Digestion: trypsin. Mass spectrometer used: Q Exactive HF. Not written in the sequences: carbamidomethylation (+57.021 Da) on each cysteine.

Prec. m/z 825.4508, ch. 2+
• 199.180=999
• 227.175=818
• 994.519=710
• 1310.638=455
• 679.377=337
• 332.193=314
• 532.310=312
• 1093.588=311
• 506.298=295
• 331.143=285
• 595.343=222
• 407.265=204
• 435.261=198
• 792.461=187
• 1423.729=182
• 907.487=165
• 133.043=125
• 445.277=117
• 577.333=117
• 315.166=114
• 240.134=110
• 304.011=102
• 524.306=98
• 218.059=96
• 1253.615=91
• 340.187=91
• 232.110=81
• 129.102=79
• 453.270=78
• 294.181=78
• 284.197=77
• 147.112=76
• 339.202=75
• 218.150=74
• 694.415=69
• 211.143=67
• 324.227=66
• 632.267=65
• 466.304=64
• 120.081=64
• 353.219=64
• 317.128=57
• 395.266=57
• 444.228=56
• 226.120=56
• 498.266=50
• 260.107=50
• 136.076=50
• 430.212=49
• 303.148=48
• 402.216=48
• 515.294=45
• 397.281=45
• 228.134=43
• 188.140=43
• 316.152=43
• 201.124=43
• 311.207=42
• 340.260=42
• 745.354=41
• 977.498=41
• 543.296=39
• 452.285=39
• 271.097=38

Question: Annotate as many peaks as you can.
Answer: immonium F = 120.081, y1-H2O = 129.102, immonium C(cam) = 133.043, y1 = 147.112, a2 = 199.180, y2-NH3 = 201.124, int GC = 218.059, y2 = 218.150, b2 = 227.175, int IN = 228.134, int CV-CO = 232.110, int CV = 260.107, int LLG = 284.197, y3-NH3 = 315.166, int SDI = 316.152, int GCV = 317.128, int LGC = 331.143, y3 = 332.193, b3 = 340.260, b4 = 397.281, int LGCV = 430.212, int LLGC = 444.228, y4 = 445.277, y5 = 532.310, y6 = 679.377, y7 = 792.461, y8 = 907.487, y9-NH3 = 977.498, y9 = 994.519, y10 = 1093.588, y11 = 1253.615, y12 = 1310.638, y13 = 1423.729

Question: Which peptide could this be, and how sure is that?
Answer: LLLGCVSDIFSINAK
Assignment confidence: confident